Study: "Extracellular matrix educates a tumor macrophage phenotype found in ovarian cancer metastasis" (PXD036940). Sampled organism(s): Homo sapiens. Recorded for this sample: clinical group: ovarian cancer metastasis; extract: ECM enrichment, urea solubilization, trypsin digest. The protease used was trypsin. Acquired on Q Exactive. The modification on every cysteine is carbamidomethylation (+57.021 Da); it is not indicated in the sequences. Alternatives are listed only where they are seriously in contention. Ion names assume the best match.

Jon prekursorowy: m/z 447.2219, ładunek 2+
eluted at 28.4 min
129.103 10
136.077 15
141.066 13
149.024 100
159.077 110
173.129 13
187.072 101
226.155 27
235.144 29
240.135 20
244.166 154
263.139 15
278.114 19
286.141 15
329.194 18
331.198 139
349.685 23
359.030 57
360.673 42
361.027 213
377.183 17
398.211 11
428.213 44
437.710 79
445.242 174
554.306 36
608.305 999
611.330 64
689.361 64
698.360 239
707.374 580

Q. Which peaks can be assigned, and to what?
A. 244.166 = y2+ | 331.198 = y3+ | 445.242 = y4+ | 608.305 = y5+ | 707.374 = y6+ | 187.072 = b2+ | 286.141 = b3+ | 129.103 = y1-H2O+ | 226.155 = y2-H2O+ | 428.213 = y4-NH3+ | 689.361 = y6-H2O+ | 159.077 = a2+ | 235.144 = internal VY-CO | 263.139 = internal VY | 278.114 = internal YN | 377.183 = internal VYN | 136.077 = immonium Y

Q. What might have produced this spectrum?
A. DAVYNSPK
Match probability: 0.99

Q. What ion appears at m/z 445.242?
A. Peak m/z 445.242 -> y4+: the last 4 residues (NSPK), charge 1+.